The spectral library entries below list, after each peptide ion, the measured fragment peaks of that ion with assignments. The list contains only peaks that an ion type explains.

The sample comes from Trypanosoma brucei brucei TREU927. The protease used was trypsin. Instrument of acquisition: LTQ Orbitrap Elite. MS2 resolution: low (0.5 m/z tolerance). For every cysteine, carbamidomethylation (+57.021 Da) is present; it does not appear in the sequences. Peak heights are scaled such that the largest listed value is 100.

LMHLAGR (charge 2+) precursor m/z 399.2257
217.1  9 a2
232.2  3 y2
245.2  3 b2
248.2  3 b4(2+)
277.3  100 y5(2+)
303.2  12 y3
342.8  10 y6(2+)
390.5  23 parent-18(2+)
416.3  14 y4
417.3  2 y4 iso1
495.3  4 b4
496.4  1 b4 iso1
553.4  14 y5
554.3  3 y5 iso1
Probability correct: 99%